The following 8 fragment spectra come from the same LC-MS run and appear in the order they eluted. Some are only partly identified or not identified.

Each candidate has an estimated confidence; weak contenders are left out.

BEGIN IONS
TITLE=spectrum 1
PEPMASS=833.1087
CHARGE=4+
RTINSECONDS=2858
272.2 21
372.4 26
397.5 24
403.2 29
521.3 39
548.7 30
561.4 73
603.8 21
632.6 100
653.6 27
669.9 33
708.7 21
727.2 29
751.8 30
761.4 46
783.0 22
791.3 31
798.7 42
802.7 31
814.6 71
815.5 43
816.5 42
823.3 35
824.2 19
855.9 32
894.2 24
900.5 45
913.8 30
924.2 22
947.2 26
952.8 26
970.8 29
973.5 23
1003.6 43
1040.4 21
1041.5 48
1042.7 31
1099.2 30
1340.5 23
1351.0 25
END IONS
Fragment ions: 403.2 = y3; 521.3 = b10 2+; 561.4 = y5; 632.6 = y6; 669.9 = b13 2+; 727.2 = b14 2+; 761.4 = y7; 791.3 = b15 2+; 823.3 = b8-H2O; 824.2 = b8-H2O isotope; 1003.6 = y10; 1041.5 = b10 or b19 2+; 1099.2 = b20 2+; 1340.5 = b25-H2O 2+ or b25-NH3 2+
Best match: TAM(ox)STPHVAEPAENEQDEQDENGAEASADLR via the M+1 peak (0.40); TAM(ox)STPHVAEPAEN(deam)EQDEQDENGAEASADLR (0.20); TAM(ox)STPHVAEPAENEQ(deam)DEQDENGAEASADLR (0.15); TAM(ox)STPHVAEPAENEQDEQDEN(deam)GAEASADLR (0.10)
Species: Homo sapiens

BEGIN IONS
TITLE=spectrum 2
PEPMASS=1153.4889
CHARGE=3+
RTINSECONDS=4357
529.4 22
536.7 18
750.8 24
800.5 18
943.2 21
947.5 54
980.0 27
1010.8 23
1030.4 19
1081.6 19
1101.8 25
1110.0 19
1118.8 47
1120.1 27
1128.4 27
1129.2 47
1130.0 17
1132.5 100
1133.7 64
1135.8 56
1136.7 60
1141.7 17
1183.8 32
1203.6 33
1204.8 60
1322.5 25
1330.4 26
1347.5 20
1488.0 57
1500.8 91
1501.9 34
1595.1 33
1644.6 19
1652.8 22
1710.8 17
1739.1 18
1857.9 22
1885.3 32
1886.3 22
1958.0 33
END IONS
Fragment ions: 750.8 = y14 2+; 800.5 = y7; 947.5 = y8; 1081.6 = a9; 1128.4 = b20 2+; 1132.5 = y10; 1133.7 = y10 isotope; 1203.6 = y11; 1500.8 = y14; 1501.9 = y14 isotope; 1958.0 = b17
Best match: TEDSIRDYEDGMEVDTTPTVAGQFEDADVDH via the M+1 peak (0.50); TEDSIR(cit)DYEDGMEVDTTPTVAGQFEDADVDH (0.05)

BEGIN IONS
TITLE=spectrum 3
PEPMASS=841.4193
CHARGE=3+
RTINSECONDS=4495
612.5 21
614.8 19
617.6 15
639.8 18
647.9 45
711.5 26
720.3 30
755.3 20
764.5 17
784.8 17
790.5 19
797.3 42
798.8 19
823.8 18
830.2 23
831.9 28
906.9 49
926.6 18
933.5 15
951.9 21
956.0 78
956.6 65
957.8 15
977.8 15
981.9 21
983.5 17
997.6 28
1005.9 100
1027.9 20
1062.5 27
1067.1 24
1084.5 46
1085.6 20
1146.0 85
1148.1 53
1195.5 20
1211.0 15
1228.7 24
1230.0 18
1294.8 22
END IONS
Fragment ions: 612.5 = b6; 614.8 = b11 2+; 647.9 = y12 2+; 711.5 = b7; 720.3 = b13 2+; 764.5 = b21 3+; 797.3 = b22 3+; 906.9 = y16 2+; 956.0 = y17 2+; 997.6 = y9; 1005.9 = y18 2+; 1084.5 = y10; 1085.6 = y10 isotope; 1146.0 = b21 2+; 1148.1 = y21 2+; 1195.5 = b22 2+; 1228.7 = b11; 1294.8 = y12
Best match: IDGNLVVRPYTPISSDDDKGFVD (0.90)
Precursor error: +1.0 ppm | Species: Homo sapiens

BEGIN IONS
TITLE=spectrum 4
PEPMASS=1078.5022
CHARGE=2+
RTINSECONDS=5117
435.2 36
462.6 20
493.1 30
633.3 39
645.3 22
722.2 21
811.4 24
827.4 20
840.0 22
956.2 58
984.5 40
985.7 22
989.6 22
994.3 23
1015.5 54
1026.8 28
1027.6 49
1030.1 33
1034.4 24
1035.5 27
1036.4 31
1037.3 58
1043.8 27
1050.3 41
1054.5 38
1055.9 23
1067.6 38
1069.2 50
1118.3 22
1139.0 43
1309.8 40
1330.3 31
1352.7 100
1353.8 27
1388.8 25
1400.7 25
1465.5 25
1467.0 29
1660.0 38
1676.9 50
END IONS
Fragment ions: no assignments
Best match: unassigned

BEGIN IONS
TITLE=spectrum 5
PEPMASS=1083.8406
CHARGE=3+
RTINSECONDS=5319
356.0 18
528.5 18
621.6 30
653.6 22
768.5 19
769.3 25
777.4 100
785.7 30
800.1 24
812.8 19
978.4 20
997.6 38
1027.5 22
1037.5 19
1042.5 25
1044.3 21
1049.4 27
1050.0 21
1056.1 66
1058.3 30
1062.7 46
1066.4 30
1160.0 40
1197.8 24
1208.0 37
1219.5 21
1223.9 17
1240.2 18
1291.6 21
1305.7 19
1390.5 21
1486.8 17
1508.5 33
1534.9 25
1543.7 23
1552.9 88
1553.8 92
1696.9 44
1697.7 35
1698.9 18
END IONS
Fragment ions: 653.6 = b12 2+; 777.4 = y14 2+; 812.8 = y7; 978.4 = y26 3+; 1049.4 = y19-H2O 2+ or y19-NH3 2+; 1058.3 = y19 2+; 1160.0 = y21 2+; 1219.5 = b22 2+; 1305.7 = b12; 1508.5 = b27 2+; 1553.8 = y14; 1696.9 = b15; 1697.7 = b15 isotope
Best match: MGEDM(ox)HTIGFGIYEVPEELSGQ(deam)TNIHLSK (0.15); MGEDM(ox)HTIGFGIYEVPEELSGQTN(deam)IHLSK (0.10); M(ox)GEDMHTIGFGIYEVPEELSGQ(deam)TNIHLSK (0.10)
Localization is not certain.

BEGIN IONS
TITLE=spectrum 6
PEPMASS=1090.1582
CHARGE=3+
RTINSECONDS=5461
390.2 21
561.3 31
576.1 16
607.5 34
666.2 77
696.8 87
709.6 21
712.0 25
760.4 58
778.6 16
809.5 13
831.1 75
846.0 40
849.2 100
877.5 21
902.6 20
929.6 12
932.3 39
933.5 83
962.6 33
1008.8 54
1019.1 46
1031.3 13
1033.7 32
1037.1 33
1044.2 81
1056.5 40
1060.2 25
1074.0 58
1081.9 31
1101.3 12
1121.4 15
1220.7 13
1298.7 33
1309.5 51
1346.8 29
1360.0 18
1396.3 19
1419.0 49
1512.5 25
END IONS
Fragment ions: no assignments
Best match: no reliable match

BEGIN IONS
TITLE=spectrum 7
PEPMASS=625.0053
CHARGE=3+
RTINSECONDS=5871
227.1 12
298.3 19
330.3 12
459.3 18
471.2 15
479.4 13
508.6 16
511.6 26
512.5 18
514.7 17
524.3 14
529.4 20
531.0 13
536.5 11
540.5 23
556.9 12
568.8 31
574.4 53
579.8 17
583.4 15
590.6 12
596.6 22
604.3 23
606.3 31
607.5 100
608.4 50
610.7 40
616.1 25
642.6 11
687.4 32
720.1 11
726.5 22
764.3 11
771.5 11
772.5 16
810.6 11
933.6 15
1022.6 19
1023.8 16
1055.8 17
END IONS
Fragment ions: 227.1 = b2; 298.3 = b3; 459.3 = y5; 471.2 = b9 2+; 574.4 = y6; 687.4 = y7; 726.5 = b7; 764.3 = b14 2+; 933.6 = y9
Best match: LLAEEAVTLDMLDLGAAK (0.90)
Precursor error: +1.4 ppm | Species: Homo sapiens

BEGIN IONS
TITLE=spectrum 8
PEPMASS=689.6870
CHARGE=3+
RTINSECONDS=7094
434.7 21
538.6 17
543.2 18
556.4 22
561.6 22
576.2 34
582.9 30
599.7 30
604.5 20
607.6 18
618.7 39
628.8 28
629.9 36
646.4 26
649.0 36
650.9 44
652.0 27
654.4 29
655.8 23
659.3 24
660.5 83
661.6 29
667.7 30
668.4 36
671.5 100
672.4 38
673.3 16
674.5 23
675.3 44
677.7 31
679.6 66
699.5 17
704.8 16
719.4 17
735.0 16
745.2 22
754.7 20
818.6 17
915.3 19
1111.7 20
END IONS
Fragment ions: 543.2 = y5-H2O; 556.4 = b12 2+; 629.9 = b13 2+; 745.2 = b15-H2O 2+; 818.6 = b16-H2O 2+; 1111.7 = b12
Best match: ALDLPSSGEGLAFFTFPNIA (0.45)

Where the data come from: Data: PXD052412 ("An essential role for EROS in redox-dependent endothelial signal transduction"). In terms of species, the sample is from Homo sapiens. The study asks how EROS contributes to redox-dependent signalling in endothelial cells. Primary human umbilical vein endothelial cells were transfected with siRNA against EROS or Rac1, and total proteome changes were measured by label-free LC-MS/MS. Protease for the digest: trypsin. Fragmentation was carried out by CID, with LTQ Orbitrap Elite as the instrument. Fragment m/z values are accurate only to about 0.5.